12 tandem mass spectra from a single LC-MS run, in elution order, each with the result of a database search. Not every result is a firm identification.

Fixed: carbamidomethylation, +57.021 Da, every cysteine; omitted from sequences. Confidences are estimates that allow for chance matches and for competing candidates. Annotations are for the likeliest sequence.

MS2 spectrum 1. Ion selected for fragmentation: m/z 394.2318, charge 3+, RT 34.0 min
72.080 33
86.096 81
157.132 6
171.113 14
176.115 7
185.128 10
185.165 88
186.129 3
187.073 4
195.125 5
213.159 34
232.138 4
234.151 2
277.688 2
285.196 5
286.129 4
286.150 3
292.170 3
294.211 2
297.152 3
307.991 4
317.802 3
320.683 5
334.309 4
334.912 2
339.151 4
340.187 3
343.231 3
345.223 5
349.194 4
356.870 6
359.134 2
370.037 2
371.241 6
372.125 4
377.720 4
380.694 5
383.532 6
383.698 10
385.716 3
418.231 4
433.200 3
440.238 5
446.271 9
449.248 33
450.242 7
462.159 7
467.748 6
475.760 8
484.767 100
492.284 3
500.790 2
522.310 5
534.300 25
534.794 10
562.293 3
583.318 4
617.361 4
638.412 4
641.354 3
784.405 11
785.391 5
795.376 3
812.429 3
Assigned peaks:
  232.138 y2 +GR
  345.223 y3 +L
  446.271 y4 +T
  292.170 y5²⁺ +H
  320.683 y6²⁺ +G
  349.194 y7²⁺ +G
  784.405 y8 +S
  449.248 y9²⁺ +L
  484.767 y10²⁺ +A
  534.300 y11²⁺ +V
  213.159 b2 +IV
  340.187 y7-H2O²⁺
  383.698 y8-H2O²⁺
  440.238 y9-H2O²⁺
  475.760 y10-H2O²⁺
  185.165 a2
  157.132 internal-AL-CO
  171.113 internal-VA
  185.128 internal-AL
  72.080 imm. V
  86.096 imm. L/I
Putative peptide: IVALSGGHTLGR (prob. 99%)
Calculated mass: 1179.6724 Da

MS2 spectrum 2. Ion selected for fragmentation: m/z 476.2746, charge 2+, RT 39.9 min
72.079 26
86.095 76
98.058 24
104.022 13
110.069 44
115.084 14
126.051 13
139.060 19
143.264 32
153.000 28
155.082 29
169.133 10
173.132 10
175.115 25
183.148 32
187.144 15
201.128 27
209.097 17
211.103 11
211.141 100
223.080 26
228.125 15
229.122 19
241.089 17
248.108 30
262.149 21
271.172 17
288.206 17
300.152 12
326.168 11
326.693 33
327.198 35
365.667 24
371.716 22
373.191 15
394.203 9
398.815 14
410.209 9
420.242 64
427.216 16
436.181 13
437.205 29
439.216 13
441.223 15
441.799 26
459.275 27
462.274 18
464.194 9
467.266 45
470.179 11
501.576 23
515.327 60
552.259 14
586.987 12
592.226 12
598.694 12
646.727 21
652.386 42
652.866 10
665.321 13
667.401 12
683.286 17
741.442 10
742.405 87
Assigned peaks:
  175.115 y1 +R
  288.206 y2 +I
  515.327 y5 +GGL
  652.386 y6 +H
  326.693 y6²⁺
  229.122 b2 +(+27.99)-SL
  300.152 b3 +A
  437.205 b4 +H
  271.172 y2-NH3
  211.103 b2-H2O
  467.266 parent-H2O²⁺
  86.095 imm. L/I
  110.069 imm. H
Putative peptide: (+27.99)-SLAHGGLIR (prob. 70%); else S(+27.99)LAHGGLIR (prob. 15%)

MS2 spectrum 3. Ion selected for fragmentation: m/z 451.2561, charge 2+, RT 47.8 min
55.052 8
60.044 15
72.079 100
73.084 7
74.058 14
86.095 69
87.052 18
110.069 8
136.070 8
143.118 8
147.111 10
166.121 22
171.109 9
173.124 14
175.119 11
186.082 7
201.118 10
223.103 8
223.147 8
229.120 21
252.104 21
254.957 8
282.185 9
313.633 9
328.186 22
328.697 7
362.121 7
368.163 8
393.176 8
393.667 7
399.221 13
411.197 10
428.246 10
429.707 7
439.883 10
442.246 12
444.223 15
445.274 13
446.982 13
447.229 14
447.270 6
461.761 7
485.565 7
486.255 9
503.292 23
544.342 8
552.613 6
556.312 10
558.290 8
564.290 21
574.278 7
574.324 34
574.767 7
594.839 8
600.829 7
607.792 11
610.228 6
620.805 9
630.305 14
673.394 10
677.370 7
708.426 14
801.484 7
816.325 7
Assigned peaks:
  175.119 y1 +R
  503.292 y5
  574.324 y6 +A
  673.394 y7 +V
  229.120 b2 +(+27.99)-SI
  328.186 b3 +V
  399.221 b4 +A
  486.255 b5 +S
  556.312 y6-H2O
  442.246 parent-H2O²⁺
  60.044 imm. S
  72.079 imm. V
  86.095 imm. L/I
Putative peptide: (+27.99)-SIVASGLAR (prob. 80%); else S(+27.99)IVASGLAR (prob. 5%)

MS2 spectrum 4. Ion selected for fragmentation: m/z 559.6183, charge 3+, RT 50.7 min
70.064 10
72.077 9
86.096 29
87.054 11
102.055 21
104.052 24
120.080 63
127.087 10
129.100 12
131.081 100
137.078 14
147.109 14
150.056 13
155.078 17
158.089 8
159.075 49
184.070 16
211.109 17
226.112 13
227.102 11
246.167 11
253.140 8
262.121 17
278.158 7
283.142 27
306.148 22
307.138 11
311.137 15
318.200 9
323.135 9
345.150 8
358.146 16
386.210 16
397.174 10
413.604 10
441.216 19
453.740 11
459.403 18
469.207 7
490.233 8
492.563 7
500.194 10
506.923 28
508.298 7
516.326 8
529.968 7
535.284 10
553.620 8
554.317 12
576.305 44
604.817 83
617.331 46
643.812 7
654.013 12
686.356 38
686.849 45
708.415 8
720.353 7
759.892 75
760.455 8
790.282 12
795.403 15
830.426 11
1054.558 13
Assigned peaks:
  617.331 y5
  1054.558 y9
  576.305 y10²⁺ +P
  604.817 y11²⁺ +G
  686.356 y12²⁺ +Y
  759.892 y13²⁺ +F
  506.923 y13³⁺
  795.403 y14²⁺ +A
  159.075 b2 +SA
  306.148 b3 +F
  469.207 b4 +Y
  643.812 b12²⁺
  129.100 y1-H2O
  830.426 b8-H2O
  131.081 a2
  553.620 parent-H2O³⁺
  227.102 internal-PE
  283.142 internal-FY-CO
  311.137 internal-FY
  535.284 internal-PPKPD
  70.064 imm. P
  86.096 imm. L/I
  102.055 imm. E
  104.052 imm. M
  120.080 imm. F
Putative peptide: SAFYGPPKPDPEMIK (prob. 99%)
Calculated mass: 1675.8280 Da

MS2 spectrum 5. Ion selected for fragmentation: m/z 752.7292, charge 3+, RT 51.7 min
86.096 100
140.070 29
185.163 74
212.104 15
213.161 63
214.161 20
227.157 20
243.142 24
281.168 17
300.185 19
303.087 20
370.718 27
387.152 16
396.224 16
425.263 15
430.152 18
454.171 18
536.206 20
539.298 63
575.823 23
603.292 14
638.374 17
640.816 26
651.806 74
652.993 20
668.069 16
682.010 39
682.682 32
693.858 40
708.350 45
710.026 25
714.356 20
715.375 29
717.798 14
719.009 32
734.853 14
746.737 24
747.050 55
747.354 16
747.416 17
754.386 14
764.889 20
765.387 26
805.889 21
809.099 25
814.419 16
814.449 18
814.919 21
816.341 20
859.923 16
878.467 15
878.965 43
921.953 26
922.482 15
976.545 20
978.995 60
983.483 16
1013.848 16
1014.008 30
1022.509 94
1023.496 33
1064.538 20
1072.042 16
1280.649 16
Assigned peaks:
  425.263 y3 +HLR
  539.298 y5 +GG
  638.374 y6 +V
  603.292 y11²⁺
  651.806 y12²⁺ +P
  708.350 y13²⁺ +L
  764.889 y14²⁺ +I
  814.419 y15²⁺ +V
  878.467 y16²⁺ +Q
  978.995 y18²⁺ +NS
  1022.509 y19²⁺ +S
  682.010 y19³⁺
  1072.042 y20²⁺ +V
  213.161 b2 +LV
  1014.008 y19-NH3²⁺
  396.224 b4-H2O
  185.163 a2
  746.737 parent-H2O³⁺
  747.050 parent-NH3³⁺
  212.104 internal-PN
  86.096 imm. L/I
  765.387 y14²⁺ iso1
  814.919 y15²⁺ iso1
Putative peptide: LVSNSQVILPNSENTVGGHLR with a sodium ion in place of a proton (+21.982 Da); the site is not settled (prob. 90%)

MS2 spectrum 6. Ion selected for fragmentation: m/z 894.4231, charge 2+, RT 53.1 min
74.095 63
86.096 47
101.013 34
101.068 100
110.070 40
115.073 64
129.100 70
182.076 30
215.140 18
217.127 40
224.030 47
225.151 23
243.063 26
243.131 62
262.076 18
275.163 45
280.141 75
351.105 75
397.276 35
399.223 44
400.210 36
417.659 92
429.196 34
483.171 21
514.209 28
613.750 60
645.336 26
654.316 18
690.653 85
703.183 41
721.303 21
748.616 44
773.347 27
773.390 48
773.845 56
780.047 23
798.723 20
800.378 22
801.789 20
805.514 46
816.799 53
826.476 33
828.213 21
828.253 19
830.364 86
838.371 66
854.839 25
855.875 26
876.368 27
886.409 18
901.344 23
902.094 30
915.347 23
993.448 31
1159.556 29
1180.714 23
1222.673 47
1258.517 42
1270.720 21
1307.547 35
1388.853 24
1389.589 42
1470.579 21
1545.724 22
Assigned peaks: no ion series assigned
Putative peptide: not identified

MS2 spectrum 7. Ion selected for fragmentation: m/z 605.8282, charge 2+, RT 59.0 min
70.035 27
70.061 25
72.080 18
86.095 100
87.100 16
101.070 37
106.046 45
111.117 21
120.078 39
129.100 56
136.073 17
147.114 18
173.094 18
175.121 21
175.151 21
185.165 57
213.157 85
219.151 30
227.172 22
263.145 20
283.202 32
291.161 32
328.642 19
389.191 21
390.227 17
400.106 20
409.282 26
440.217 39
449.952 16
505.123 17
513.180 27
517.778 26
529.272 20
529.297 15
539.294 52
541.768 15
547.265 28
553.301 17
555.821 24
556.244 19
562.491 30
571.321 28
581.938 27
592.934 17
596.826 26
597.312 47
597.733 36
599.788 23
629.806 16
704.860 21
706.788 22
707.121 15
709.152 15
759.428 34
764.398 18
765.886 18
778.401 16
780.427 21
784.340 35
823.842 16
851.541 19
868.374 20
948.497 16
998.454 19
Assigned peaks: no ion series assigned
Putative peptide: no reliable match

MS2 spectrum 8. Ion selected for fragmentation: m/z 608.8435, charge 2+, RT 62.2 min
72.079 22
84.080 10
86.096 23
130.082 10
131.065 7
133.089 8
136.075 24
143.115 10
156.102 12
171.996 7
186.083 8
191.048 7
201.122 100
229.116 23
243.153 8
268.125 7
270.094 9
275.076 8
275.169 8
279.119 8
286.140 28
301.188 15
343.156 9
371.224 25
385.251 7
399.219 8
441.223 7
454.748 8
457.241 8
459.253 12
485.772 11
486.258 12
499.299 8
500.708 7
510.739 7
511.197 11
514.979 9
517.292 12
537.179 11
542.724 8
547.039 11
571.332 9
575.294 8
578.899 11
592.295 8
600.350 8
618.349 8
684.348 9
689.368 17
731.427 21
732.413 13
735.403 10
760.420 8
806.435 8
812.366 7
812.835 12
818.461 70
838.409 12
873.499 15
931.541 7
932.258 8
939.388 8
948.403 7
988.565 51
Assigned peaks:
  275.169 y2 +QK
  517.292 y4 +EL
  618.349 y5 +T
  731.427 y6 +I
  818.461 y7 +S
  931.541 y8 +L
  988.565 y9 +G
  229.116 b2 +DI
  286.140 b3 +G
  399.219 b4 +L
  486.258 b5 +S
  371.224 y3-NH3
  268.125 b3-H2O
  201.122 a2
  84.080 imm. K-NH3
  86.096 imm. L/I
Putative peptide: DIGLSITELQK (prob. 75%); else another sequence or form (prob. 25%)

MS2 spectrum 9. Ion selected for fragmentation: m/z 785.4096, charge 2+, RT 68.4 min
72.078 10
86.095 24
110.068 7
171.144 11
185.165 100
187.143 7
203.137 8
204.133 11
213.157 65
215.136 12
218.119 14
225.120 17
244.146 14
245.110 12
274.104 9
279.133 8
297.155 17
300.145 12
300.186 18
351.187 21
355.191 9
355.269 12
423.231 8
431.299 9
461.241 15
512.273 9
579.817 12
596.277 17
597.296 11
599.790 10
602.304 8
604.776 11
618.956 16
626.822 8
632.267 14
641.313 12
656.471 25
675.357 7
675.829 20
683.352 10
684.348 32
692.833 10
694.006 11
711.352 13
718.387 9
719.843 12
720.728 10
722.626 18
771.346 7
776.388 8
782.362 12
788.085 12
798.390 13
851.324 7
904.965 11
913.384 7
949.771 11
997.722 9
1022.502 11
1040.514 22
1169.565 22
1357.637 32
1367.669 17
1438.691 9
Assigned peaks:
  203.137 y2 +AI
  683.352 y6
  798.390 y7 +D
  1040.514 y9 +EI
  1169.565 y10 +E
  1357.637 y12 +ST
  213.157 b2 +VL
  300.186 b3 +S
  1367.669 b12
  1438.691 b13 +A
  719.843 b13²⁺
  1022.502 y9-H2O
  512.273 b5-H2O
  641.313 b6-H2O
  185.165 a2
  776.388 parent-H2O²⁺
  187.143 internal-LT-CO
  215.136 internal-LT
  423.231 internal-HLTA
  72.078 imm. V
  86.095 imm. L/I
  110.068 imm. H
Putative peptide: VLSTEEIDEHLTAI (prob. 99%)
Calculated mass: 1568.7934 Da

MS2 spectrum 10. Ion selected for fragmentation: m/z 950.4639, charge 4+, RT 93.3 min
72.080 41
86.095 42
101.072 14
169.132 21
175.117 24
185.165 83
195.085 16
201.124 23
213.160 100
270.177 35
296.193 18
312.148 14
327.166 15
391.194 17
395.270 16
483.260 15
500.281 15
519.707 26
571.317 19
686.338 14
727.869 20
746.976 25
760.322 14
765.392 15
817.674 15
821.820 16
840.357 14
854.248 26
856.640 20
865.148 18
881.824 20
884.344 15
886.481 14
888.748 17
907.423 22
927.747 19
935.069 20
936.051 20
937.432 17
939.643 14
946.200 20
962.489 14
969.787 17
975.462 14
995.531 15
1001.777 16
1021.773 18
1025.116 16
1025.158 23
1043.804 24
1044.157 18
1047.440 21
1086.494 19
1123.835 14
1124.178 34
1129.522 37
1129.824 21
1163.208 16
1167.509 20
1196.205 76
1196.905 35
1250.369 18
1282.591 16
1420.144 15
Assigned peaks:
  175.117 y1 +R
  500.281 y4 +PVE
  571.317 y5 +A
  686.338 y6 +D
  962.489 y8 +YL
  760.322 y13²⁺
  975.462 y27³⁺
  1086.494 y30³⁺ +EGF
  1129.522 y31³⁺ +E
  1196.205 y33³⁺ +TV
  213.160 b2 +LV
  483.260 y4-NH3
  296.193 b3-H2O
  395.270 b4-H2O
  185.165 a2
  946.200 parent-NH3⁴⁺
  72.080 imm. V
  86.095 imm. L/I
  101.072 imm. Q
Putative peptide: LVTVEEGFPQHGVGAEICASVVEDSFGYLDAPVER and a sodium ion in place of a proton (+21.982 Da), position not fixed by the fragments (prob. 40%); else another sequence or form (prob. 60%)

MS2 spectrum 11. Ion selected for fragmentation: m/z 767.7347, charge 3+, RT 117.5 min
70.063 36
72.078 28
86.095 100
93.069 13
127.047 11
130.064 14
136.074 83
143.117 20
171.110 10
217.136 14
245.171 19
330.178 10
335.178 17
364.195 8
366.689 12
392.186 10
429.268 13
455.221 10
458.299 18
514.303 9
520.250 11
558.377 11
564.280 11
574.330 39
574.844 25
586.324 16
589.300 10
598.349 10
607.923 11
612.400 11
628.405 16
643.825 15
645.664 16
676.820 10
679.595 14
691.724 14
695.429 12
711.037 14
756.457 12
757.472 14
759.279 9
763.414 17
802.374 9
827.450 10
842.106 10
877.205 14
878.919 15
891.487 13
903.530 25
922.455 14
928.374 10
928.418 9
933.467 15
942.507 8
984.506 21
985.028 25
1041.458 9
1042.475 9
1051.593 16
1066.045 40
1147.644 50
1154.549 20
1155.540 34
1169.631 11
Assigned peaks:
  458.299 y4
  628.405 y6 +AV
  756.457 y7 +Q
  903.530 y8 +F
  1147.644 y10 +PF
  574.330 y10²⁺
  827.450 y14²⁺
  891.487 y15²⁺ +Q
  984.506 y16²⁺ +W
  1066.045 y17²⁺ +Y
  711.037 y17³⁺
  171.110 b2 +GI
  520.250 b4 +YW
  928.374 b7 +QE(+21.98)E
  1041.458 b8 +L
  1154.549 b9 +I
  143.117 a2
  70.063 imm. P
  72.078 imm. V
  86.095 imm. L/I
  136.074 imm. Y
Putative peptide: GIYWQEELIPFFQAVTLPK + a sodium ion in place of a proton (+21.982 Da) (site open) (prob. 90%)

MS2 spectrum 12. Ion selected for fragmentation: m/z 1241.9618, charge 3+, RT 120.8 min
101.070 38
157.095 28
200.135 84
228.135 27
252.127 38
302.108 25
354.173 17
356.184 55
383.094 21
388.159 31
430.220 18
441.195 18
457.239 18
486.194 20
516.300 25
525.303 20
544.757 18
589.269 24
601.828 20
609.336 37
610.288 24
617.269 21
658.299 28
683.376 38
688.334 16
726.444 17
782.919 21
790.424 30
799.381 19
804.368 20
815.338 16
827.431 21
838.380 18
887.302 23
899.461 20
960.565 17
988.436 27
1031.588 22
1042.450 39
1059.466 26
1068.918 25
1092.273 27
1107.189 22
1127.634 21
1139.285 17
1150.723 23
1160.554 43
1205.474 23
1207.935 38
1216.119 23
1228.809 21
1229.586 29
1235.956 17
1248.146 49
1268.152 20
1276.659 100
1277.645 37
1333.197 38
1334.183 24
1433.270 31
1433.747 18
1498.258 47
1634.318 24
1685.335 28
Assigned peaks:
  726.444 y8
  960.565 y10 +PH
  1031.588 y11 +A
  516.300 y11²⁺
  609.336 y12²⁺ +W
  1248.146 y23²⁺
  1276.659 y24²⁺ +G
  1333.197 y25²⁺ +L
  1634.318 y30²⁺
  228.135 b2 +NI
  457.239 b4 +QT
  617.269 b5 +C
  988.436 b8 +LEE
  1059.466 b9 +A
  1229.586 b11 +LG
  1042.450 b9-NH3
  200.135 a2
  1235.956 parent-H2O³⁺
  101.070 imm. Q
Putative peptide: NIQTCLEEALGPFGISDWNS(+27.99)VFWAPHPGGAAIIK (prob. 20%); else NIQTCLEEALGPFGIS(+27.99)DWNSVFWAPHPGGAAIIK (prob. 15%); else another sequence or form (prob. 65%)

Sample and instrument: Source organism: Morus alba. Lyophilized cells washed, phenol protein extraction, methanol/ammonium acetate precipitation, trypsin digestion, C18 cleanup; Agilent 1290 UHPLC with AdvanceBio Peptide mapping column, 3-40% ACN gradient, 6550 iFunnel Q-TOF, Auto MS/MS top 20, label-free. Conditions of this sample: material: suspension culture cells; extract: total protein, phenol extraction, tryptic digest; time: 24 h. The digest was prepared with trypsin. MS instrument: 6550 iFunnel Q-TOF LC/MS | fragmentation: CID.